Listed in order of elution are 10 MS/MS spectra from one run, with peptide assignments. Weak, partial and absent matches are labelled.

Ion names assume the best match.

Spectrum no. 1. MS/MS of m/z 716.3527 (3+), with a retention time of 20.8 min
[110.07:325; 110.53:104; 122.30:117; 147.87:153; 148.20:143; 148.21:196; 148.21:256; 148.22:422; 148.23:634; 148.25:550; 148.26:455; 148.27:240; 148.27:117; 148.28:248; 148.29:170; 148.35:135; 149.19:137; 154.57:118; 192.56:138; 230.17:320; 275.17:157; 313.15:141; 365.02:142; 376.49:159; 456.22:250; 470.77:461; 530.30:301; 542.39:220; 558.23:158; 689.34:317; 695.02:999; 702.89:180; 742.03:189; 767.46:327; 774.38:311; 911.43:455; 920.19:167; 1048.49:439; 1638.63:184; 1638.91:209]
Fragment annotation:
530.30 → y4
774.38 → y6
911.43 → y7
456.22 → y7^2
1048.49 → y8
767.46 → b5-CH4SO
542.39 → a3
695.02 → precursor-CH4SO^3
110.07 → Imm-H
230.17 → cleaved tag
Leading candidate: [TMT6plex]-QLVM[Oxidation]NHMHHEDQQVR
Chance of being right: 60%
Competing matches: [TMT6plex]-QLVMNHM[Oxidation]HHEDQQVR - 25%
The fragments leave the site open.

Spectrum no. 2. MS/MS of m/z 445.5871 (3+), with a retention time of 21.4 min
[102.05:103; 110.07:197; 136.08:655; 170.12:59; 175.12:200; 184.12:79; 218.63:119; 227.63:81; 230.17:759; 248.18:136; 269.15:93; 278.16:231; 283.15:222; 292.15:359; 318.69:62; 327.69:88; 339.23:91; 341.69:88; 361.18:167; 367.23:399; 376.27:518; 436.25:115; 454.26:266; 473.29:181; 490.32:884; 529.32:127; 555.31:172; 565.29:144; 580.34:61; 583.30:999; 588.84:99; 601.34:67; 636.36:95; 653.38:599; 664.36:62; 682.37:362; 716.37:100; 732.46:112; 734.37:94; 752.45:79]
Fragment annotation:
376.27 → y1
490.32 → y2
653.38 → y3
752.45 → y4
367.23 → b1
184.12 → b1^2
454.26 → b2
227.63 → b2^2
583.30 → b3
292.15 → b3^2
682.37 → b4
341.69 → b4^2
473.29 → y2-NH3
636.36 → y3-NH3
436.25 → b2-H2O
218.63 → b2-H2O^2
565.29 → b3-H2O
283.15 → b3-H2O^2
664.36 → b4-H2O
339.23 → a1
555.31 → a3
102.05 → Imm-E
110.07 → Imm-H
136.08 → Imm-Y
230.17 → cleaved tag
Leading candidate: [TMT6plex]-HSEVYNK[TMT6plex]
Chance of being right: 99%

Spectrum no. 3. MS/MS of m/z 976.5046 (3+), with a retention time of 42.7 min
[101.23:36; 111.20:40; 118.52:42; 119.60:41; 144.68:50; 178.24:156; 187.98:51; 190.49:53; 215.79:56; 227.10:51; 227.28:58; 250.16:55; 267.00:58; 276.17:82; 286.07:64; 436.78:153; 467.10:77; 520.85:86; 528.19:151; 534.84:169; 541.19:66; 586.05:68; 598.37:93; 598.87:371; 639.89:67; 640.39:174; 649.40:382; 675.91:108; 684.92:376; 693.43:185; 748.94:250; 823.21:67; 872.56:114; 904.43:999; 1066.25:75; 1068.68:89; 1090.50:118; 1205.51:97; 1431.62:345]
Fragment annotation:
276.17 → y2
904.43 → y8
1090.50 → y10
1431.62 → y13
872.56 → b4
436.78 → b4^2
1068.68 → b6
534.84 → b6^2
598.87 → b7^2
649.40 → b8^2
684.92 → b9^2
748.94 → b10^2
640.39 → b8-H2O^2
675.91 → b9-H2O^2
227.10 → internal-PE
528.19 → internal-PEDAD
Leading candidate: [TMT6plex]-K[TMT6plex]TPSPVQTAQPEDADPESSVETR
Chance of being right: 90%

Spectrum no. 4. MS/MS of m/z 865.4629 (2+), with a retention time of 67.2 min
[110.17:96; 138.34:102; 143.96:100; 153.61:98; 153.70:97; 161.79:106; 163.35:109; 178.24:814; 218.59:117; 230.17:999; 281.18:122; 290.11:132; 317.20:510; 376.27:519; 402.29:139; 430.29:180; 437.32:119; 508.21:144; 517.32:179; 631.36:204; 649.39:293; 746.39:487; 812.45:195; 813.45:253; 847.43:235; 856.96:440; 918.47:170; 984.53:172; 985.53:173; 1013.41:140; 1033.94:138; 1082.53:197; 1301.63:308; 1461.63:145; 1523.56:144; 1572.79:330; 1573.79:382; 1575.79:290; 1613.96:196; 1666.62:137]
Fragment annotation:
376.27 → y1
649.39 → y3
812.45 → y4
984.53 → y6
317.20 → b1
430.29 → b2
517.32 → b3
631.36 → b4
746.39 → b5
847.43 → b6
918.47 → b7
1082.53 → y7-NH3
402.29 → a2
856.96 → precursor-NH3^2
230.17 → cleaved tag
985.53 → y6 13C
Leading candidate: [TMT6plex]-SISNDTAYC[Carbamidomethyl]IK[TMT6plex]
Chance of being right: 99%

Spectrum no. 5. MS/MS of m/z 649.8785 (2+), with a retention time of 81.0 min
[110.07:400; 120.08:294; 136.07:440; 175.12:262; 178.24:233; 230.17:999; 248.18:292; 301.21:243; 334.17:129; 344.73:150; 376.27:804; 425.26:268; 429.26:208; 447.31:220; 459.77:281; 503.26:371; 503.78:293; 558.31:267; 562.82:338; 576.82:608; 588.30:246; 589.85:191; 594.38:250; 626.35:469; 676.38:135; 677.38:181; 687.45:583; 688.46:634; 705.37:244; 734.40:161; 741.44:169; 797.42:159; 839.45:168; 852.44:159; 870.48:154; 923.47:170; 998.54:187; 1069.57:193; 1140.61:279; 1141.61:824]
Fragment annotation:
376.27 → y1
447.31 → y2
594.38 → y3
741.44 → y4
870.48 → y5
998.54 → y6
301.21 → b1
429.26 → b2
558.31 → b3
705.37 → b4
852.44 → b5
923.47 → b6
677.38 → a4
120.08 → Imm-F
230.17 → cleaved tag
Leading candidate: [TMT6plex]-AQEFFAK[TMT6plex]
Chance of being right: 99%

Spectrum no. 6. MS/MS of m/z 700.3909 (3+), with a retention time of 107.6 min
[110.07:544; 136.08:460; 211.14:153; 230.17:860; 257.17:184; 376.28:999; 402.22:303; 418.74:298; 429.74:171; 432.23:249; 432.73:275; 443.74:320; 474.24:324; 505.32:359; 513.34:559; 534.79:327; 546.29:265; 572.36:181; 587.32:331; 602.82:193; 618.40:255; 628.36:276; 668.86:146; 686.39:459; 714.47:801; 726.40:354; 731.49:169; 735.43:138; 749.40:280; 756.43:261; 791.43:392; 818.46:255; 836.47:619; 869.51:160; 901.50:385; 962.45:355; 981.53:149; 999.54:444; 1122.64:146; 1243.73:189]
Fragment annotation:
376.28 → y1
513.34 → y2
257.17 → y2^2
628.36 → y3
791.43 → y4
572.36 → b3
735.43 → b4
836.47 → b5
999.54 → b6
818.46 → b5-H2O
981.53 → b6-H2O
110.07 → Imm-H
136.08 → Imm-Y
230.17 → cleaved tag
Leading candidate: [TMT6plex]-QLTYTYPLVYDHK[TMT6plex]
Chance of being right: 99%
Probable co-eluting peptide: [TMT6plex]-GDPIGGHINNYLLEK[TMT6plex] (3+), giving b2 402.22, y2 505.32, y3 618.40, b6 726.40, y4 731.49, y7 1122.64

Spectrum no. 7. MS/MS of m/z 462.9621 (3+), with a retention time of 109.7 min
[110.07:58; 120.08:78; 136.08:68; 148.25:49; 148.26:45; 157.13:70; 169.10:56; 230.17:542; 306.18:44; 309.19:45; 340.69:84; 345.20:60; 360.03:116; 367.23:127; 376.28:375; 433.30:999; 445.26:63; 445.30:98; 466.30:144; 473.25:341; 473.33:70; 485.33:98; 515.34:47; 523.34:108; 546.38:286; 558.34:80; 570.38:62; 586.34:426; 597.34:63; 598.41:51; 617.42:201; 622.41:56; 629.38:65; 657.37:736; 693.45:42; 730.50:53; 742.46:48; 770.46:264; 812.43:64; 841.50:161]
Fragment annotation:
376.28 → y1
433.30 → y2
546.38 → y3
617.42 → y4
730.50 → y5
345.20 → b1
473.25 → b2
586.34 → b3
657.37 → b4
770.46 → b5
841.50 → b6
445.26 → a2
558.34 → a3
629.38 → a4
742.46 → a5
230.17 → cleaved tag
Leading candidate: [TMT6plex]-DQLALAIGK[TMT6plex]
Chance of being right: 99%

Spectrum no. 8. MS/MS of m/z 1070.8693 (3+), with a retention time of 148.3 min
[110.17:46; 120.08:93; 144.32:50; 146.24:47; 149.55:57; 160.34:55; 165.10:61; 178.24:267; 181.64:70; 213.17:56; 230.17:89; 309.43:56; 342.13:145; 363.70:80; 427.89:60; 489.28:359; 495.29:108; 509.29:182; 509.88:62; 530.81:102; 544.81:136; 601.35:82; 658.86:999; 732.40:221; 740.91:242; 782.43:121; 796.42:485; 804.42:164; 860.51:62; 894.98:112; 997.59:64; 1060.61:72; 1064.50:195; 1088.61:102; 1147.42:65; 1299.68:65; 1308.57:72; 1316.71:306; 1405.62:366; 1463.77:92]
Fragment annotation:
489.28 → y4
804.42 → y7
1064.50 → y9
1308.57 → y11
1405.62 → y12
509.29 → b6^2
1088.61 → b7
544.81 → b7^2
601.35 → b8^2
1316.71 → b9
658.86 → b9^2
1463.77 → b10
732.40 → b10^2
796.42 → b11^2
1299.68 → b9-NH3
894.98 → b13-NH3^2
1060.61 → a7
342.13 → internal-PED
120.08 → Imm-F
230.17 → cleaved tag
Leading candidate: [TMT6plex]-IRENFQALDFQLTPEDMESLDSLNR
Chance of being right: 90%

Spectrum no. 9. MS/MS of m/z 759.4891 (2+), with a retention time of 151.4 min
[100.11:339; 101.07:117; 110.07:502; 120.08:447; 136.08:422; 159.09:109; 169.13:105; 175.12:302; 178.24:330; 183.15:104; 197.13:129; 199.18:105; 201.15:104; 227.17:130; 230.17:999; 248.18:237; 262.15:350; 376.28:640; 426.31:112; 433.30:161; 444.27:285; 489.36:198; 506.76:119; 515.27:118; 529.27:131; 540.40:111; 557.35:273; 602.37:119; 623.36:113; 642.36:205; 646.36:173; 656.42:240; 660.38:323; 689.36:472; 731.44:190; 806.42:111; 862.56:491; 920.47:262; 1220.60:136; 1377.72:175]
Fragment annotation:
376.28 → y1
489.36 → y2
862.56 → y5
444.27 → b2
557.35 → b3
656.42 → b4
136.08 → Imm-Y
230.17 → cleaved tag
Leading candidate: [TMT6plex]-VDLVPYLLK[TMT6plex]
Chance of being right: 99%

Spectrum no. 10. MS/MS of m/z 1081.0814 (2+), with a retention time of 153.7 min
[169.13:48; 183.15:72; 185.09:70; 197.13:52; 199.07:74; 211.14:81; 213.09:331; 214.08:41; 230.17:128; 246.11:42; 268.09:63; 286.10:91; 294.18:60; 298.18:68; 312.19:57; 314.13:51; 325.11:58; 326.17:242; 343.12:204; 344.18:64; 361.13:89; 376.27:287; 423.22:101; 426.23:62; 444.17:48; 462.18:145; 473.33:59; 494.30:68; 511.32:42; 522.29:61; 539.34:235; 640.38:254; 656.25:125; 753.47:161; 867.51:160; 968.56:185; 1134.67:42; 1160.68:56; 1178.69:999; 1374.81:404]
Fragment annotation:
376.27 → y1
539.34 → y2
640.38 → y3
753.47 → y4
867.51 → y5
968.56 → y6
1178.69 → y8
1374.81 → y10
361.13 → b4
462.18 → b5
1160.68 → y8-H2O
199.07 → b2-H2O
286.10 → b3-H2O
343.12 → b4-H2O
444.17 → b5-H2O
656.25 → b7-H2O
169.13 → internal-PV-CO
183.15 → internal-LP-CO
185.09 → internal-PD-CO
197.13 → internal-PV
211.14 → internal-LP
213.09 → internal-PD
246.11 → internal-SGT
294.18 → internal-PVP
312.19 → internal-PLT
314.13 → internal-TPD
326.17 → internal-PDL
423.22 → internal-PDLP
426.23 → internal-PLTN
522.29 → internal-PDLPV
230.17 → cleaved tag
Leading candidate: [Acetyl]-SSSGTPDLPVPLTNLTYK[TMT6plex]
Chance of being right: 99%

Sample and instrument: Source species: Felis catus. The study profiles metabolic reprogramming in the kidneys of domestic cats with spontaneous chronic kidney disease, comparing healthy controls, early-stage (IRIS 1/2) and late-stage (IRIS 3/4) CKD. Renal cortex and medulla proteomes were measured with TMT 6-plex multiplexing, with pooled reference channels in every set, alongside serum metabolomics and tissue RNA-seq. Recorded for this sample: material: kidney cortex. The proteins had been digested by trypsin. Recorded on Orbitrap Fusion Lumos.